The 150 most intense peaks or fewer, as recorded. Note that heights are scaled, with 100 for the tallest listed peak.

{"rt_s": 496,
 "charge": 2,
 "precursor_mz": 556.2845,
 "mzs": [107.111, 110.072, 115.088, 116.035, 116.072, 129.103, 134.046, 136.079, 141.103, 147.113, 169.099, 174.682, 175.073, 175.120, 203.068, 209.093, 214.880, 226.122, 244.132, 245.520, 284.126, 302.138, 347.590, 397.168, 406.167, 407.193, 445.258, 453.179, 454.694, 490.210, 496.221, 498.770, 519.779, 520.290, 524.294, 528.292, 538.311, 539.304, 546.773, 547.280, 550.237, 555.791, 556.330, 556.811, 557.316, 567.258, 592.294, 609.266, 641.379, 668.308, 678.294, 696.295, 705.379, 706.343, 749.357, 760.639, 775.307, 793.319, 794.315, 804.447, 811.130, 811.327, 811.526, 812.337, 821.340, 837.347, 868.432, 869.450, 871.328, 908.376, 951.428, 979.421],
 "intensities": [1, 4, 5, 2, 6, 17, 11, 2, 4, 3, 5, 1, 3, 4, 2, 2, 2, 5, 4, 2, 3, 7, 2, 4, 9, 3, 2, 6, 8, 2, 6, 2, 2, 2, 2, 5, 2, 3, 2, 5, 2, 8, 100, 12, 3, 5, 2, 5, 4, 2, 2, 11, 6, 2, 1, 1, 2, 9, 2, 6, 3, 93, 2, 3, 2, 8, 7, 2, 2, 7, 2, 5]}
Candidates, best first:
* DKYLM(+15.99)AQAR | 90%
Modified residues: oxidation on M5 | Elemental formula: C47H78N14O15S | Cleavages seen: 6 of 8 | Protein's organism: Acididesulfobacillus acetoxydans | Residues whose order the peaks leave open: A6-A8
Labelled peaks: 175.120 = y1, 445.258 = y4, 592.294 = y5, 705.379 = y6, 868.432 = y7, 498.770 = y8++, 244.132 = b2, 407.193 = b3, 520.290 = b4, 528.292 = y5-CH4SO, 641.379 = y6-CH4SO, 804.447 = y7-CH4SO, 226.122 = b2-H2O, 547.280 = parent-H2O++, 136.079 = imm Y
Looks chimeric with: DSGVHAEDPAD (2+, m/z 556.73): 134.046 = y1, 203.068 = b2, 302.138 = y3, 496.221 = b5, 567.258 = b6, 696.295 = b7, 811.327 = b8, 908.376 = b9, 979.421 = b10

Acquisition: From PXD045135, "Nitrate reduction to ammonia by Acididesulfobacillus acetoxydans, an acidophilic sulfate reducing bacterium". Taxon: Acididesulfobacillus acetoxydans. Experimental condition: strain: DSM 29876; material: cells; medium: anoxic basal medium with glycerol and yeast extract; time: mid-exponential phase; treatment: sulfate as electron acceptor (20 mM sulfate). The peptides result from digestion with trypsin. Acquisition: HCD on Orbitrap Exploris 480.